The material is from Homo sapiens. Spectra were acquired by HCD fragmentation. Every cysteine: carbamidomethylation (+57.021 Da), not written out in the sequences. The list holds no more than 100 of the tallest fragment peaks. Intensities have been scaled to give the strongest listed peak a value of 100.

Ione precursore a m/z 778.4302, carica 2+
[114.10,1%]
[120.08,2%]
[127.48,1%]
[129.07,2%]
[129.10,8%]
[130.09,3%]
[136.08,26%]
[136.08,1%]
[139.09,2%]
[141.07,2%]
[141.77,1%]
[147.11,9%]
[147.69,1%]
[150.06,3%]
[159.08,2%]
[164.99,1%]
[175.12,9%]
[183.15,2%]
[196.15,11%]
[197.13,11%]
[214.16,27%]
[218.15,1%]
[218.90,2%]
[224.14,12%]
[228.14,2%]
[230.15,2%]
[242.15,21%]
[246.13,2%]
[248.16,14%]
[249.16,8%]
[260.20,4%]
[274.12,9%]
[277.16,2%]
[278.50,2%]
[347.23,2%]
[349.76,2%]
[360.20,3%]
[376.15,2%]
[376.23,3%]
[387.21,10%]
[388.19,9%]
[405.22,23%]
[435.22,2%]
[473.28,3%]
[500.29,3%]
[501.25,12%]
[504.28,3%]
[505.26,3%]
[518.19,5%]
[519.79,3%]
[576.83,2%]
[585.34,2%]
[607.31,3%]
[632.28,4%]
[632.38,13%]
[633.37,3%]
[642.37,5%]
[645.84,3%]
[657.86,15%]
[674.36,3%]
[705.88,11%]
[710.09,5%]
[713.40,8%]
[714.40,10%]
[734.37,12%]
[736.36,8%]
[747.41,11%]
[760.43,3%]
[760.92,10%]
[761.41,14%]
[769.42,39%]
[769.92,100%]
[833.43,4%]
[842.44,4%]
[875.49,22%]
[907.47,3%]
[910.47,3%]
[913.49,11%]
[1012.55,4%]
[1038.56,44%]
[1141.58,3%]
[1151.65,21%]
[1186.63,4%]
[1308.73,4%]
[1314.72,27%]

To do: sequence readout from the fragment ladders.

Neutral mass 1554.846 Da (precursor m/z 778.4302, 2+).

Start at 19.018 (water plus a proton) and follow the y series from the C-terminus:
y1 147.11: +128.09 = K
y2 248.16: +101.05 = T
y3 347.23: +99.07 = V
y5 632.38: +285.15 = a gap that fits E + R, or V + W (order open)
y6 747.41: +115.03 = D
y7 875.49: +128.08 = K
y8 1038.56: +163.07 = Y
y9 1151.65: +113.09 = L/I
y10 1314.72: +163.07 = Y
Gap from the last y ion to MH+: 241.13 = a gap that fits L/I + Q (order open)

Take a proton (1.007) as the start and read the b series from the N-terminus:
b2 242.15: +241.14 = a gap that fits L/I + Q (order open)
b3 405.22: +163.07 = Y

These steps get as far as <241.14>YLYKD<285.15>VTK, leaving the gaps open. Any L could be I.

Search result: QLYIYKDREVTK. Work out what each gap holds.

QL accounts for the 241.14 gap (calc. 241.143).
RE accounts for the 285.15 gap (calc. 285.144).
Peptide mass: 1554.841 Da (calculated).

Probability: 99%
Assignments: y1-H2O 129.10, y1-NH3 130.09, immonium Y 136.08, y1 147.11, a2 214.16, b2-H2O 224.14, y2-H2O 230.15, b2 242.15, y2 248.16, int LY-CO 249.16, int LY 277.16, y3 347.23, b3-H2O 387.21, b3-NH3 388.19, b3 405.22, b4-H2O 500.29, y8++ 519.79, y5 632.38, b10-H2O++ 645.84, y10++ 657.86, y11-NH3++ 705.88, y11++ 714.40, y6 747.41, prec-H2O++ 769.42, prec-NH3++ 769.92, y7 875.49, b7-NH3 907.47, y8 1038.56, y9 1151.65, y10 1314.72